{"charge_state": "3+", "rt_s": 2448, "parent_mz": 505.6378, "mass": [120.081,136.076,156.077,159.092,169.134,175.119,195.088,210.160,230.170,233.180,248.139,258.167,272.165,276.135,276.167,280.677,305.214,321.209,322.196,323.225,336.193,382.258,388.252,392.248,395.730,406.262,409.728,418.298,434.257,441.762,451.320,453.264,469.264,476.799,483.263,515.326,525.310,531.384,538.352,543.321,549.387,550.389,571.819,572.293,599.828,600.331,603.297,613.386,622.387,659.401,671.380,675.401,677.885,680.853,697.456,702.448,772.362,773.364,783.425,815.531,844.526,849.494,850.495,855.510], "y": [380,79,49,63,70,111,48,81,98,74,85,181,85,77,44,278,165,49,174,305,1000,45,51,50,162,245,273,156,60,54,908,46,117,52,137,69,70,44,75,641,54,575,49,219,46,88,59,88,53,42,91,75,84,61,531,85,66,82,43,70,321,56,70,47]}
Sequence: [TMTpro]-THQFFVK[TMTpro]
Assignment confidence: 99%
Runners-up: none
PTMs: a TMTpro tag on the N-terminus and a TMTpro tag on K7
Chemical formula: C60[13C]14H113N13[15N]4O16
Theoretical neutral mass: 1513.8902 Da
Precursor mass error: +0.9 ppm
Share of listed intensity explained: 58%
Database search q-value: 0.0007
Organism: Mus musculus
Precursor neutral mass: 1513.892 Da
Order taken from the database: none
Labelled peaks:
m/z 120.08: immonium F
m/z 248.14: int. QF-CO
m/z 272.17: b2^2+
m/z 276.14: int. QF
m/z 305.21: tag ion
m/z 336.19: b3^2+
m/z 406.26: b1
m/z 409.73: b4^2+
m/z 451.32: y1
m/z 483.26: b5^2+
m/z 515.33: a2
m/z 525.31: b2-H2O
m/z 543.32: b2
m/z 550.39: y2
m/z 671.38: b3
m/z 697.46: y3
m/z 844.53: y4

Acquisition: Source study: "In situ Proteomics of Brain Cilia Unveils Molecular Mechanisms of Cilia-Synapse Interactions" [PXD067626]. The material is from Mus musculus. Conditions of this sample: extract: streptavidin-enriched biotinylated proteins; fraction: fraction 10. Proteolysis: trypsin. Spectra were acquired by HCD fragmentation.